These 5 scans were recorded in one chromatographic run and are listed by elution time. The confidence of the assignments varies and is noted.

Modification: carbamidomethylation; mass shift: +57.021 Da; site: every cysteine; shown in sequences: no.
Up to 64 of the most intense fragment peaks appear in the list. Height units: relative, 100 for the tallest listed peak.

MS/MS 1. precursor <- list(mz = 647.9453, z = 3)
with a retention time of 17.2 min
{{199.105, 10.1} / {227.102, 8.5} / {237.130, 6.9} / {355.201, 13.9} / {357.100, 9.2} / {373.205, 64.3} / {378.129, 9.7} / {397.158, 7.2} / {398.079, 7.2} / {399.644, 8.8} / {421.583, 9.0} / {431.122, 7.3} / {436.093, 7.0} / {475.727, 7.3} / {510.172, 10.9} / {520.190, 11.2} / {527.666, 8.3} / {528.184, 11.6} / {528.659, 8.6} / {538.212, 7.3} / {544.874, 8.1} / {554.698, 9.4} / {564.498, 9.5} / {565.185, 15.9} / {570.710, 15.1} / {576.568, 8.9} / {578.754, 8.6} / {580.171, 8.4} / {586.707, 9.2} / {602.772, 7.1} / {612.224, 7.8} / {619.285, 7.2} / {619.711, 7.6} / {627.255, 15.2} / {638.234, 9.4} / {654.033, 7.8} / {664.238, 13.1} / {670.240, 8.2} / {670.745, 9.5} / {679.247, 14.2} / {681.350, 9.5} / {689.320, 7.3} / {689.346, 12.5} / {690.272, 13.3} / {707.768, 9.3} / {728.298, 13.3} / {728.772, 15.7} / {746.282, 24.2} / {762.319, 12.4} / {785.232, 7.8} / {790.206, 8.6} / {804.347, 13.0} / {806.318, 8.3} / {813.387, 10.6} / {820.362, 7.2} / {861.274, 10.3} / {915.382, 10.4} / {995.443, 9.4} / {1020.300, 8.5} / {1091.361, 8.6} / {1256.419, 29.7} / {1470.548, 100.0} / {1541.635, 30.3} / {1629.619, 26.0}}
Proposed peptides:
1. LTVHTECHCDCGVPEK - 90%
Calculated monoisotopic mass: 1940.8179 Da
Bond coverage: 7 of 15
Source protein: Integrin beta (LOC109063479, A0A9Q9V3U4)
Position in protein: 446-461
Ion assignments:
{{199.105, 10.1} = unknown / {227.102, 8.5} = unknown / {237.130, 6.9} = unknown / {355.201, 13.9} = unknown / {357.100, 9.2} = unknown / {373.205, 64.3} = y3 / {378.129, 9.7} = unknown / {397.158, 7.2} = unknown / {398.079, 7.2} = unknown / {399.644, 8.8} = unknown / {421.583, 9.0} = unknown / {431.122, 7.3} = unknown / {436.093, 7.0} = internal CDC / {475.727, 7.3} = unknown / {510.172, 10.9} = unknown / {520.190, 11.2} = unknown / {527.666, 8.3} = unknown / {528.184, 11.6} = internal HTEC / {528.659, 8.6} = unknown / {538.212, 7.3} = unknown / {544.874, 8.1} = unknown / {554.698, 9.4} = unknown / {564.498, 9.5} = unknown / {565.185, 15.9} = unknown / {570.710, 15.1} = unknown / {576.568, 8.9} = y14+++ / {578.754, 8.6} = unknown / {580.171, 8.4} = unknown / {586.707, 9.2} = unknown / {602.772, 7.1} = unknown / {612.224, 7.8} = unknown / {619.285, 7.2} = unknown / {619.711, 7.6} = unknown / {627.255, 15.2} = b10++ / {638.234, 9.4} = unknown / {654.033, 7.8} = unknown / {664.238, 13.1} = unknown / {670.240, 8.2} = unknown / {670.745, 9.5} = unknown / {679.247, 14.2} = unknown / {681.350, 9.5} = b6 / {689.320, 7.3} = y6 / {689.346, 12.5} = unknown / {690.272, 13.3} = unknown / {707.768, 9.3} = unknown / {728.298, 13.3} = unknown / {728.772, 15.7} = unknown / {746.282, 24.2} = y12++ / {762.319, 12.4} = unknown / {785.232, 7.8} = unknown / {790.206, 8.6} = unknown / {804.347, 13.0} = y7 / {806.318, 8.3} = unknown / {813.387, 10.6} = unknown / {820.362, 7.2} = unknown / {861.274, 10.3} = unknown / {915.382, 10.4} = unknown / {995.443, 9.4} = unknown / {1020.300, 8.5} = unknown / {1091.361, 8.6} = unknown / {1256.419, 29.7} = unknown / {1470.548, 100.0} = b12 / {1541.635, 30.3} = unknown / {1629.619, 26.0} = unknown}

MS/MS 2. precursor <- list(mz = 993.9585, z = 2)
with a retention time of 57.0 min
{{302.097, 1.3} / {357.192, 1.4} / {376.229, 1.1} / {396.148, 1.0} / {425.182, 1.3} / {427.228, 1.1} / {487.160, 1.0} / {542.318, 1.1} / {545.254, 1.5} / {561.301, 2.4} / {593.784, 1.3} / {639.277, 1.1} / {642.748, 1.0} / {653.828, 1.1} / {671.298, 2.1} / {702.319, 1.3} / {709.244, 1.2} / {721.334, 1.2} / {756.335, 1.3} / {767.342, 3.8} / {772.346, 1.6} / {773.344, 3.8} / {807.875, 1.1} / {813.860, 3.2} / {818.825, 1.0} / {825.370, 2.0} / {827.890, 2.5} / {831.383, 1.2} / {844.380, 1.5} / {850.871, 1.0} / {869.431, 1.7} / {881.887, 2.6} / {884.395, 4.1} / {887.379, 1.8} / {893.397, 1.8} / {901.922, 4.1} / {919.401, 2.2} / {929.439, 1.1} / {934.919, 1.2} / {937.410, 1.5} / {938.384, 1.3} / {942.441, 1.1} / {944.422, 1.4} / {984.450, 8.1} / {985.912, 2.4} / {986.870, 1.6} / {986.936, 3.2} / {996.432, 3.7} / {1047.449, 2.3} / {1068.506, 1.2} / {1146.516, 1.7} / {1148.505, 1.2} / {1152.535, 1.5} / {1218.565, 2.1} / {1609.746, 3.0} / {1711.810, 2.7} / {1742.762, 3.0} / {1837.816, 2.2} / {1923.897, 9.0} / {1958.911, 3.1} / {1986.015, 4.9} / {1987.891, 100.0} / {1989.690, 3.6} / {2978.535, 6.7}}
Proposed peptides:
1. ADFKVDENTTVQVDM[Oxidation]MK - 50%
2. ADFKVDENTTVQVDMM[Oxidation]K - 40%
The doubt is over which residue is modified.
Ion assignments under the best match:
{{302.097, 1.3} = unknown / {357.192, 1.4} = unknown / {376.229, 1.1} = unknown / {396.148, 1.0} = unknown / {425.182, 1.3} = y3 / {427.228, 1.1} = unknown / {487.160, 1.0} = unknown / {542.318, 1.1} = unknown / {545.254, 1.5} = unknown / {561.301, 2.4} = b5 / {593.784, 1.3} = unknown / {639.277, 1.1} = y5 / {642.748, 1.0} = unknown / {653.828, 1.1} = unknown / {671.298, 2.1} = unknown / {702.319, 1.3} = unknown / {709.244, 1.2} = unknown / {721.334, 1.2} = unknown / {756.335, 1.3} = unknown / {767.342, 3.8} = y6 / {772.346, 1.6} = unknown / {773.344, 3.8} = b14-NH3++ / {807.875, 1.1} = unknown / {813.860, 3.2} = unknown / {818.825, 1.0} = unknown / {825.370, 2.0} = unknown / {827.890, 2.5} = unknown / {831.383, 1.2} = unknown / {844.380, 1.5} = unknown / {850.871, 1.0} = unknown / {869.431, 1.7} = unknown / {881.887, 2.6} = unknown / {884.395, 4.1} = unknown / {887.379, 1.8} = unknown / {893.397, 1.8} = unknown / {901.922, 4.1} = unknown / {919.401, 2.2} = b8 / {929.439, 1.1} = unknown / {934.919, 1.2} = unknown / {937.410, 1.5} = unknown / {938.384, 1.3} = unknown / {942.441, 1.1} = unknown / {944.422, 1.4} = unknown / {984.450, 8.1} = unknown / {985.912, 2.4} = unknown / {986.870, 1.6} = unknown / {986.936, 3.2} = unknown / {996.432, 3.7} = unknown / {1047.449, 2.3} = unknown / {1068.506, 1.2} = y9 / {1146.516, 1.7} = unknown / {1148.505, 1.2} = unknown / {1152.535, 1.5} = unknown / {1218.565, 2.1} = unknown / {1609.746, 3.0} = unknown / {1711.810, 2.7} = unknown / {1742.762, 3.0} = unknown / {1837.816, 2.2} = unknown / {1923.897, 9.0} = unknown / {1958.911, 3.1} = unknown / {1986.015, 4.9} = unknown / {1987.891, 100.0} = unknown / {1989.690, 3.6} = unknown / {2978.535, 6.7} = unknown}

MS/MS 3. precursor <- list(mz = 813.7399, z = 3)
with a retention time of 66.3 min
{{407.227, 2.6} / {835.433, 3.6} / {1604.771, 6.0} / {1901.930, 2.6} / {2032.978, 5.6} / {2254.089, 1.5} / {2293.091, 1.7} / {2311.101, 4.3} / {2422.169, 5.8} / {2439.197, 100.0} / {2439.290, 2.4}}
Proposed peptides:
1. KGGEESQMYLIRPDPLSMPYK - 90%
Calculated monoisotopic mass: 2438.1974 Da
Bond coverage: 6 of 20
Ion assignments:
{{407.227, 2.6} = y3 / {835.433, 3.6} = y7 / {1604.771, 6.0} = b14 / {1901.930, 2.6} = b17 / {2032.978, 5.6} = b18 / {2254.089, 1.5} = y19 / {2293.091, 1.7} = b20 / {2311.101, 4.3} = y20 / {2422.169, 5.8} = unknown / {2439.197, 100.0} = p / {2439.290, 2.4} = unknown}

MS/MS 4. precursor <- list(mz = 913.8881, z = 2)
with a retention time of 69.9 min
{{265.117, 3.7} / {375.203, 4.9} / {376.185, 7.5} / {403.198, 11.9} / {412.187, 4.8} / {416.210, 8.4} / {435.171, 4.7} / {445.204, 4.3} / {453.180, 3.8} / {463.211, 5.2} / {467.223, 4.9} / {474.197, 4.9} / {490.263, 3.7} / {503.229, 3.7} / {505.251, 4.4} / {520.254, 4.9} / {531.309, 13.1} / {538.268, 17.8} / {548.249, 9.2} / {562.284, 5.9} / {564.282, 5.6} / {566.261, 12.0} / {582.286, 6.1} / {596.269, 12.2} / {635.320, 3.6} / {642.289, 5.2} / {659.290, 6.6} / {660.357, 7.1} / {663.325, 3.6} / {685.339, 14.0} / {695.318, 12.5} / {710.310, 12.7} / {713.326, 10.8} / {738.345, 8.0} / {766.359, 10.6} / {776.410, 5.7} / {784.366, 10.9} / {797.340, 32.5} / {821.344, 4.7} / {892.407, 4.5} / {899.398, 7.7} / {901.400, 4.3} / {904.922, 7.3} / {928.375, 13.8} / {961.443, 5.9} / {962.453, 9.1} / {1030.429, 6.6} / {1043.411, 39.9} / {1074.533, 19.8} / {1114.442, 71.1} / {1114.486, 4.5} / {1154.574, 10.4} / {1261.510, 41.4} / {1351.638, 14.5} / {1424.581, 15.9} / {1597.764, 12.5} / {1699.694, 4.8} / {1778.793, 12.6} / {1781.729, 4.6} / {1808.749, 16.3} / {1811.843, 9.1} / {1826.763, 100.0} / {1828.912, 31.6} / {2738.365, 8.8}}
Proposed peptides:
1. LGMTYFADMSNEEYR - 99%
Calculated monoisotopic mass: 1825.7651 Da
Bond coverage: 9 of 14
Ion assignments:
{{265.117, 3.7} = internal TY / {375.203, 4.9} = a4 / {376.185, 7.5} = unknown / {403.198, 11.9} = b4 / {412.187, 4.8} = internal TYF / {416.210, 8.4} = unknown / {435.171, 4.7} = unknown / {445.204, 4.3} = unknown / {453.180, 3.8} = internal GMTY / {463.211, 5.2} = unknown / {467.223, 4.9} = y3 / {474.197, 4.9} = unknown / {490.263, 3.7} = unknown / {503.229, 3.7} = unknown / {505.251, 4.4} = unknown / {520.254, 4.9} = unknown / {531.309, 13.1} = unknown / {538.268, 17.8} = a5 / {548.249, 9.2} = b5-H2O / {562.284, 5.9} = unknown / {564.282, 5.6} = unknown / {566.261, 12.0} = b5 / {582.286, 6.1} = unknown / {596.269, 12.2} = y4 / {635.320, 3.6} = unknown / {642.289, 5.2} = unknown / {659.290, 6.6} = unknown / {660.357, 7.1} = unknown / {663.325, 3.6} = unknown / {685.339, 14.0} = a6 / {695.318, 12.5} = b6-H2O / {710.310, 12.7} = y5 / {713.326, 10.8} = b6 / {738.345, 8.0} = unknown / {766.359, 10.6} = b7-H2O / {776.410, 5.7} = unknown / {784.366, 10.9} = b7 / {797.340, 32.5} = y6 / {821.344, 4.7} = unknown / {892.407, 4.5} = unknown / {899.398, 7.7} = b8 / {901.400, 4.3} = unknown / {904.922, 7.3} = unknown / {928.375, 13.8} = y7 / {961.443, 5.9} = unknown / {962.453, 9.1} = unknown / {1030.429, 6.6} = b9 / {1043.411, 39.9} = y8 / {1074.533, 19.8} = unknown / {1114.442, 71.1} = y9 / {1114.486, 4.5} = unknown / {1154.574, 10.4} = unknown / {1261.510, 41.4} = y10 / {1351.638, 14.5} = unknown / {1424.581, 15.9} = y11 / {1597.764, 12.5} = unknown / {1699.694, 4.8} = unknown / {1778.793, 12.6} = unknown / {1781.729, 4.6} = unknown / {1808.749, 16.3} = unknown / {1811.843, 9.1} = unknown / {1826.763, 100.0} = p / {1828.912, 31.6} = unknown / {2738.365, 8.8} = unknown}

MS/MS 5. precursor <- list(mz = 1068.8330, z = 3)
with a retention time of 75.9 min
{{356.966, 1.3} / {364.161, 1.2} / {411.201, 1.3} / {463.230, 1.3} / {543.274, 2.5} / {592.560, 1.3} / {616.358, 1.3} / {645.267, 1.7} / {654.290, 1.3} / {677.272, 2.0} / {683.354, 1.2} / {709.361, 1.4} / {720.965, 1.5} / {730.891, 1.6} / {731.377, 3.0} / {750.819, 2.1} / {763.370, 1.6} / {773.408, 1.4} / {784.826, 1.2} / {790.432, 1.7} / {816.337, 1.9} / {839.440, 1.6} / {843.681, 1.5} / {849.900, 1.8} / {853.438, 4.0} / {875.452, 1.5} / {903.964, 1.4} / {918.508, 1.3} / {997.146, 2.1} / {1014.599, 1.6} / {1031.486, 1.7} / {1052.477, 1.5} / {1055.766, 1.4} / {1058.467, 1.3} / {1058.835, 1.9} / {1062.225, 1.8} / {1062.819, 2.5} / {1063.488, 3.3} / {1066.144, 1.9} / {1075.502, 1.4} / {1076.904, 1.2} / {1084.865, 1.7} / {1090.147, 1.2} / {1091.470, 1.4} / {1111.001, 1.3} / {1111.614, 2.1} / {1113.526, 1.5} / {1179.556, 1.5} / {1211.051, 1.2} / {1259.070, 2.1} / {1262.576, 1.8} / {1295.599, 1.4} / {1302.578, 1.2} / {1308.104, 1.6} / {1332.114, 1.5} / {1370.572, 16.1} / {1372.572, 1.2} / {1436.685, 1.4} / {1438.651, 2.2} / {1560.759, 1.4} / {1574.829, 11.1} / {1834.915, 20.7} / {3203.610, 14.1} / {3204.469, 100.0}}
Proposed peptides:
1. DTINVFPHISHTVIMEPDSM[Oxidation]GQFEVGCK - 45%
2. DTINVFPHISHTVLMEPDSM[Oxidation]GQFEVGCK - 45%
Mass alone cannot separate the I and L versions.
Ion assignments under the best match:
{{356.966, 1.3} = unknown / {364.161, 1.2} = y3 / {411.201, 1.3} = unknown / {463.230, 1.3} = y4 / {543.274, 2.5} = b5 / {592.560, 1.3} = unknown / {616.358, 1.3} = unknown / {645.267, 1.7} = unknown / {654.290, 1.3} = unknown / {677.272, 2.0} = y12-NH3++ / {683.354, 1.2} = unknown / {709.361, 1.4} = unknown / {720.965, 1.5} = unknown / {730.891, 1.6} = unknown / {731.377, 3.0} = b13++ / {750.819, 2.1} = unknown / {763.370, 1.6} = unknown / {773.408, 1.4} = unknown / {784.826, 1.2} = unknown / {790.432, 1.7} = unknown / {816.337, 1.9} = unknown / {839.440, 1.6} = unknown / {843.681, 1.5} = unknown / {849.900, 1.8} = unknown / {853.438, 4.0} = b15++ / {875.452, 1.5} = unknown / {903.964, 1.4} = unknown / {918.508, 1.3} = unknown / {997.146, 2.1} = unknown / {1014.599, 1.6} = unknown / {1031.486, 1.7} = unknown / {1052.477, 1.5} = unknown / {1055.766, 1.4} = unknown / {1058.467, 1.3} = unknown / {1058.835, 1.9} = unknown / {1062.225, 1.8} = unknown / {1062.819, 2.5} = p-H2O+++ / {1063.488, 3.3} = unknown / {1066.144, 1.9} = unknown / {1075.502, 1.4} = unknown / {1076.904, 1.2} = unknown / {1084.865, 1.7} = unknown / {1090.147, 1.2} = unknown / {1091.470, 1.4} = unknown / {1111.001, 1.3} = unknown / {1111.614, 2.1} = unknown / {1113.526, 1.5} = unknown / {1179.556, 1.5} = unknown / {1211.051, 1.2} = unknown / {1259.070, 2.1} = unknown / {1262.576, 1.8} = unknown / {1295.599, 1.4} = unknown / {1302.578, 1.2} = unknown / {1308.104, 1.6} = unknown / {1332.114, 1.5} = unknown / {1370.572, 16.1} = y12 / {1372.572, 1.2} = unknown / {1436.685, 1.4} = unknown / {1438.651, 2.2} = unknown / {1560.759, 1.4} = unknown / {1574.829, 11.1} = b14 / {1834.915, 20.7} = b16 / {3203.610, 14.1} = unknown / {3204.469, 100.0} = p}

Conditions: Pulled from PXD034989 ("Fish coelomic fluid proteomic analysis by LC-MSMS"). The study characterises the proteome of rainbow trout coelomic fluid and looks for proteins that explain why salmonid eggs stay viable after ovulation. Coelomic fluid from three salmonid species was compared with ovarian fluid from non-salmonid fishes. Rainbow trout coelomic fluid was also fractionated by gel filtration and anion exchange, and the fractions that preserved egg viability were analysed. Proteins were subjected to digestion with trypsin. Measurements were performed with timsTOF Pro as the instrument.